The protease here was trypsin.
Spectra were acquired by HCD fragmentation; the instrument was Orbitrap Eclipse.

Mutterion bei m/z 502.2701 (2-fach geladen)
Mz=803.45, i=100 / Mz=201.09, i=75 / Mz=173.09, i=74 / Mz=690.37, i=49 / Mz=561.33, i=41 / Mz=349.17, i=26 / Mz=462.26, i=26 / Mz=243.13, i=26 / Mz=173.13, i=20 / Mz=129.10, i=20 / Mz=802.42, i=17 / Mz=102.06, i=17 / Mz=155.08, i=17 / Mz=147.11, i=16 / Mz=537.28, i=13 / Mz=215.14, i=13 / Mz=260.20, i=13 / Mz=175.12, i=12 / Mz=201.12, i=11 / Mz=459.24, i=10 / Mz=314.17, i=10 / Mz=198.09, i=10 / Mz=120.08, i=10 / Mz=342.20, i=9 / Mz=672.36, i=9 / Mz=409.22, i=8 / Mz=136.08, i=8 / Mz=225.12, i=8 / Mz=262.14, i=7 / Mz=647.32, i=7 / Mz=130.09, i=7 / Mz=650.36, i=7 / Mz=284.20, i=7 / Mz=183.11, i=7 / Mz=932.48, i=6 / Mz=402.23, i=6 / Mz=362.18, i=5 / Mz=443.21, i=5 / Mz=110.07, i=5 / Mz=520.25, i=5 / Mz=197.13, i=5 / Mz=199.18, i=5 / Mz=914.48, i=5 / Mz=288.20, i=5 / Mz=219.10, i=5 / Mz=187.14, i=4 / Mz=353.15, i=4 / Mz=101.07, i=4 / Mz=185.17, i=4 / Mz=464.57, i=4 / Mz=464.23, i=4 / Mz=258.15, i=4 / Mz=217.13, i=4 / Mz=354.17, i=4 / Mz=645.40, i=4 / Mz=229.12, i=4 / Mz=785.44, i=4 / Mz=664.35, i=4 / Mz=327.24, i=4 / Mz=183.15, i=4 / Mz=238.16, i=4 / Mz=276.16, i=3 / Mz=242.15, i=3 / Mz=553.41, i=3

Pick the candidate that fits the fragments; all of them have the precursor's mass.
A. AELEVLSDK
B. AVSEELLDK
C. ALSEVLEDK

A fits best. Count the b and y ions that match: 11 for A, 4 for B and 3 for C.

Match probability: 99%
Peak annotations: 147.11 (y(1)) | 262.14 (y(2)) | 349.17 (y(3)) | 462.26 (y(4)) | 561.33 (y(5)) | 690.37 (y(6)) | 803.45 (y(7)) | 402.23 (y(7) 2+) | 201.09 (b(2)) | 314.17 (b(3)) | 443.21 (b(4)) | 129.10 (y(1)-H2O) | 130.09 (y(1)-NH3) | 672.36 (y(6)-H2O) | 785.44 (y(7)-H2O) | 914.48 (y(8)-H2O) | 173.09 (a(2)) | 173.13 (int(LS-CO)) | 183.11 (int(LS-H2O)) | 201.12 (int(LS)) | 215.14 (int(EL-CO)) | 225.12 (int(EL-H2O)) | 229.12 (int(EV)) | 243.13 (int(EL)) | 342.20 (int(LEV)) | 102.06 (imm E)